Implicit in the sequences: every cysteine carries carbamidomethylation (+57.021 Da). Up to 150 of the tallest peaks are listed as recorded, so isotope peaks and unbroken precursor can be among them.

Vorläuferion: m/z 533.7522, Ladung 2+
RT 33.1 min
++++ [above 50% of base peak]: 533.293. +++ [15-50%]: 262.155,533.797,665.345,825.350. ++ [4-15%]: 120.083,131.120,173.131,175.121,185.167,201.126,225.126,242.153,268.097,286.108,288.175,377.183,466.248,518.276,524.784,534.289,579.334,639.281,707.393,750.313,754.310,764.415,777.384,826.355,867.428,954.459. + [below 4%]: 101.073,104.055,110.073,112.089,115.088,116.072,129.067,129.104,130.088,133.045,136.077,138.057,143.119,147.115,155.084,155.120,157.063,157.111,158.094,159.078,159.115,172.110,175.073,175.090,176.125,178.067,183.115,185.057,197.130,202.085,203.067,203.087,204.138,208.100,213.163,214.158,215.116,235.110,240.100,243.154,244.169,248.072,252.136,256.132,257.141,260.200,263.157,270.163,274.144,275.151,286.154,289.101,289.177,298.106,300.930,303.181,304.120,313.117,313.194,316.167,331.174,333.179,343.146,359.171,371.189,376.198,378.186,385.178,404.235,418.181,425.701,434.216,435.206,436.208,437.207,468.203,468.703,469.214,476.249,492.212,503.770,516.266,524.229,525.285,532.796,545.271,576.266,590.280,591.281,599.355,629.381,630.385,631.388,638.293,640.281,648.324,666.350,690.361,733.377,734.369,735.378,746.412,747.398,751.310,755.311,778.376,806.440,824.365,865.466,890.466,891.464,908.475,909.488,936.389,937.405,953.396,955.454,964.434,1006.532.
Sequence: LQADFDN[+0.9840]SR
Confidence: 0.99
Precursor error: +16.1 ppm
Intensity explained: 25%
Bond coverage: 7 of 8
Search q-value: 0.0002
Protein match: Protein GrpE (grpE, A0A1D2LDY7)
Position in protein: 61-69
Neutral mass: 1065.490 Da
Fragment ions: 101.073 (immonium Q), 112.089 (immonium R-NH3), 120.083 (immonium F), 157.111 (y1-H2O), 158.094 (y1-NH3), 175.121 (y1), 176.125 (y1 M+1), 214.158 (a2), 225.126 (b2-NH3), 242.153 (b2), 243.154 (b2 M+1), 262.155 (y2), 263.157 (y2 M+1), 313.194 (b3), 359.171 (y3-H2O), 377.183 (y3), 378.186 (y3 M+1), 468.203 (y8-H2O²⁺), 468.703 (y8-H2O²⁺ M+1), 492.212 (y4), 639.281 (y5), 640.281 (y5 M+1), 754.310 (y6), 755.311 (y6 M+1), 825.350 (y7), 826.355 (y7 M+1), 936.389 (y8-NH3)

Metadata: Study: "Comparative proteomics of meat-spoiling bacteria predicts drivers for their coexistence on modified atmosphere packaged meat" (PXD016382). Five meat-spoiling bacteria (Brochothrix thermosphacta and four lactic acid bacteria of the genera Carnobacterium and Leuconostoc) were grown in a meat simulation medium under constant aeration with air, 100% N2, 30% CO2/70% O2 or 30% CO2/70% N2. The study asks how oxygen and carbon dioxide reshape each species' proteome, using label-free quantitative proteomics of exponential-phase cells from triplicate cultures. Experimental condition: material: bacterial cells; medium: meat simulation medium; time: exponential growth phase. The peptides result from digestion with trypsin. Mass spectrometer: Q Exactive HF-X. Fragmentation method: HCD.